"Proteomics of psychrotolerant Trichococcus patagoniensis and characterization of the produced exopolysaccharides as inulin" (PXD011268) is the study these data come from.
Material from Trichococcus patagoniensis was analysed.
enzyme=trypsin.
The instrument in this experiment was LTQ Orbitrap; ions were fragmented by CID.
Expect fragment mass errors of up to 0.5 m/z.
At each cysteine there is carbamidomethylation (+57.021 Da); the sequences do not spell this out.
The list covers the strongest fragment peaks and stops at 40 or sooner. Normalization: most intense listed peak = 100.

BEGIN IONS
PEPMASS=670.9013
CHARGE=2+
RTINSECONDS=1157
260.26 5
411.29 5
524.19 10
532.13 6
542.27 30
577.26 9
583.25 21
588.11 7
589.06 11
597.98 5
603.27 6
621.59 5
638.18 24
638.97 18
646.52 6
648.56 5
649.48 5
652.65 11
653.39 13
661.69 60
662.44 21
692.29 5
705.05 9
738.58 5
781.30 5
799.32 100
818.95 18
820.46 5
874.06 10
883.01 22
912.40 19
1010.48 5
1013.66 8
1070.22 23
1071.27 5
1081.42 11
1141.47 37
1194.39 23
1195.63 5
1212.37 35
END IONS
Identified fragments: 260.26 (y2 +LK), 603.27 (y6), 799.32 (y8 +PV), 912.40 (y9 +L), 1013.66 (y10 +T), 1070.22 (y11 +G), 1141.47 (y12 +A), 1212.37 (y13 +A), 542.27 (b6), 1010.48 (b11), 1081.42 (b12 +A), 1194.39 (b13 +L), 781.30 (y8-H2O), 524.19 (b6-H2O), 661.69 (prec-H2O++), 1071.27 (y11 isotope)
Likeliest peptide: KAAGTLPVNGTALK 0.99
Modified residues: none
Calculated mass: 1339.7823 Da
Error: +4.2 ppm
Cleavages seen: 10 of 13
Protein: Phosphoglucomutase (C8U37_106131, A0A2T5IMG8)
Residues: 343-356
Taxon: Trichococcus patagoniensis
Measured neutral mass: 1339.788 Da
Residues the ladder does not order: P7-V8, N9-T11